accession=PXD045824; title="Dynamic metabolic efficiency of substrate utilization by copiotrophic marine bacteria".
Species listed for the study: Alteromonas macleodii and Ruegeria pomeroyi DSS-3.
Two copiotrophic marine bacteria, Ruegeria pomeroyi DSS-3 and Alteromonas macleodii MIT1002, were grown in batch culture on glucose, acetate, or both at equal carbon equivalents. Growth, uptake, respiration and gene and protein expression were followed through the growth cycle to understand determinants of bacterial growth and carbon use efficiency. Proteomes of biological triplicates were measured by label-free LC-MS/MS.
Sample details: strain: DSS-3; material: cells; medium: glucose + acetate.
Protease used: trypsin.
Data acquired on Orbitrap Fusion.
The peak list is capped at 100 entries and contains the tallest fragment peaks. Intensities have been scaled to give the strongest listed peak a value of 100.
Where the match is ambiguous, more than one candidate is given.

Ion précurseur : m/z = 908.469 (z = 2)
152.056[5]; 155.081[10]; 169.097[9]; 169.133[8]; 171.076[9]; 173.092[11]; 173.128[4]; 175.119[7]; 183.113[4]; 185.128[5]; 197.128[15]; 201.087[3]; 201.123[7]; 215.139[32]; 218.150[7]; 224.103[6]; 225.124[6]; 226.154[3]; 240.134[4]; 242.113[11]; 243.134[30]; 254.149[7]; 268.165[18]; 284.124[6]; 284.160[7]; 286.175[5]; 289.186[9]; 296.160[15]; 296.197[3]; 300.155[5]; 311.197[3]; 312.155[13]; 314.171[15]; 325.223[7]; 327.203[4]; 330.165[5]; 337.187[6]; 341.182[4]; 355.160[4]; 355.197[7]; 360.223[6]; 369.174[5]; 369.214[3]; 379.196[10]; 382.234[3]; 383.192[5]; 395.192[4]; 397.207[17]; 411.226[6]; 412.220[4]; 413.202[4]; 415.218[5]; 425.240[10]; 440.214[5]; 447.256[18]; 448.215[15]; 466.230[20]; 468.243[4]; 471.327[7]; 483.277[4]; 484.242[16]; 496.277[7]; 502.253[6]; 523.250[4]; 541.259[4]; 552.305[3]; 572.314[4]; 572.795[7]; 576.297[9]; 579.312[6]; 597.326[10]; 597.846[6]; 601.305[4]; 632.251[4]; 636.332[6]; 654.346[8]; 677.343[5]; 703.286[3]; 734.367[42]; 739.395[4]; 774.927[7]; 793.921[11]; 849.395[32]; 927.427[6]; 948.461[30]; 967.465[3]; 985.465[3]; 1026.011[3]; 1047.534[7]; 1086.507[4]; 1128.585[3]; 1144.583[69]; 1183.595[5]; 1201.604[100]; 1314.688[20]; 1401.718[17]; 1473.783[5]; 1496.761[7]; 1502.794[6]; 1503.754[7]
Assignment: ELATSLGPVVDGTESAAAK
Assignment confidence: 0.99
Lower-ranked matches: -
Modified residues: none; Molecular formula: C77H130N20O30; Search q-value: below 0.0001; Neutral mass: 1814.923 Da; Order not shown by the fragments: E1-L2, A18-K19
Identified fragments: y13+ (1201.604), y12+ (1144.583), y8+ (734.367), y9+ (849.395), a2+ (215.139), y10+ (948.461), b2+ (243.134), y14+ (1314.688), internal LGP (268.165), y5+ (447.256), y15+ (1401.718), b4-H2O+ (397.207), b5-H2O+ (484.242), b3-H2O+ (296.160), internal PV (197.128), b3+ (314.171), internal AT (173.092), internal GP (155.081), b6-H2O+ (597.326), y3+ (289.186), y6+ (576.297), internal PV-CO (169.133), b7-H2O+ (654.346), internal GPV (254.149), y2+ (218.150), y2-NH3+ (201.123), internal SLGP (355.197), y12++ (572.795), y11+ (1047.534), b5+ (502.253), b2-H2O+ (225.124), y4+ (360.223), internal PVVD (411.226), a3+ (286.175), y13-H2O+ (1183.595), internal LA (185.128), b4+ (415.218), y7+ (677.343), y13++ (601.305), internal PVVDG (468.243), internal PVV (296.197)